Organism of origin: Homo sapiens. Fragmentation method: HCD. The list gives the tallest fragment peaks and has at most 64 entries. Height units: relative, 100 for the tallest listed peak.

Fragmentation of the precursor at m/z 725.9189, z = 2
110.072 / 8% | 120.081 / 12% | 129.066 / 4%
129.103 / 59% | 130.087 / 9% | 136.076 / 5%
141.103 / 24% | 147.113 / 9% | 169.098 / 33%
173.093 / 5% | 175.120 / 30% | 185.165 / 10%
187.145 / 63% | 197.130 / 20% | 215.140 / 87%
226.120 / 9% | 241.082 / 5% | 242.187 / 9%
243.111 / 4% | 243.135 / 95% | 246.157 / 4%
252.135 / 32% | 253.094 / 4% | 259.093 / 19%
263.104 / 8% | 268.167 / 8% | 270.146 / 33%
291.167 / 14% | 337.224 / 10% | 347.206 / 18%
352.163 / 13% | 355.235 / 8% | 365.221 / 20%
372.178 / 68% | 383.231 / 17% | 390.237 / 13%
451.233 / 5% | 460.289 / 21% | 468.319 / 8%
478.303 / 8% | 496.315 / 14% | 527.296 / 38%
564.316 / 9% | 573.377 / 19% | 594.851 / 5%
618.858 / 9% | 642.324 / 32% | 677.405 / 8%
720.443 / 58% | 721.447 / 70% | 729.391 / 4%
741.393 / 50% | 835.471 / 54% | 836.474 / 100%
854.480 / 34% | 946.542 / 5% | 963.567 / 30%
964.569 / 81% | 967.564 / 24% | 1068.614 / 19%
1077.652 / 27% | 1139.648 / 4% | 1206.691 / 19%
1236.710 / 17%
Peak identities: 110.07 immonium H, 129.10 y1-H2O+, 130.09 y1-NH3+, 147.11 y1+, 187.15 a2+, 197.13 b2-H2O+, 215.14 b2+, 252.14 internal PAT-H2O, 270.15 internal PAT, 291.17 y3+, 352.16 internal VDH, 355.24 a4+, 365.22 b4-H2O+, 383.23 b4+, 390.24 y4+, 451.23 internal VDHV, 496.32 internal PATLL, 527.30 y5+, 618.86 y12++, 642.32 y6+, 741.39 y7+, 836.47 y8-H2O+, 854.48 y8+, 967.56 y9+, 1068.61 y10+, 1139.65 y11+, 1236.71 y12+
Best hit: TIPATLLVDHVGSK
Conf.: very high, 99%
PTMs: none | Chemical formula: C65H111N17O20 | Theoretical neutral mass: 1449.8191 Da | Mass error: +2.8 ppm | Bonds covered: 11 of 13 | Protein match: Solute carrier family 2, facilitated glucose transporter member 12 (SLC2A12, Q8TD20) | Residues: 331-344 | Taxon: Homo sapiens | Observed mass: 1449.823 Da